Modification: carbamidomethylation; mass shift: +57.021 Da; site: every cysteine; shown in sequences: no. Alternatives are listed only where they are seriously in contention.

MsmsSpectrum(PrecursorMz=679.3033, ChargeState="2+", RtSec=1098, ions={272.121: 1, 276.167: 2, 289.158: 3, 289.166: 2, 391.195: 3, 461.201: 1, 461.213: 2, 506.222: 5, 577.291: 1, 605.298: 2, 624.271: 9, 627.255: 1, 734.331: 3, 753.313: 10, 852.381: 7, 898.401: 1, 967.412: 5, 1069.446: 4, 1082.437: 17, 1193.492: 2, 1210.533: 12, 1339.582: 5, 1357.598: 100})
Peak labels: 276.167 b2 | 289.166 y2 | 391.195 b3 | 461.213 y4 | 506.222 b4 | 605.298 b5 | 624.271 y5 | 734.331 b6 | 753.313 y6 | 852.381 y7 | 967.412 y8 | 1069.446 b9 | 1082.437 y9 | 1193.492 y10-NH3 | 1210.533 y10 | 1357.598 precursor
Ranked matches:
1. FKDDVQ(deam)YGDNR - 99%
Modifications: deamidation on Q6
Formula: C58H84N16O22
Monoisotopic mass: 1356.5946 Da
Share of listed intensity explained: 92%
From protein: TonB dependent receptor (CCNA_03615, A0A0H3CDK2)
Location: 567-577
Precursor neutral mass: 1356.592 Da
Order not fixed by the main ion series: G8-D9, N10-R11

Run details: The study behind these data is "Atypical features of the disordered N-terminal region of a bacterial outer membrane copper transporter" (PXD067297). organism=Caulobacter vibrioides NA1000. Sample conditions: strain: NA1000; medium: PYE. Digestion of the proteins employed trypsin. Measurements were performed with timsTOF Pro as the instrument.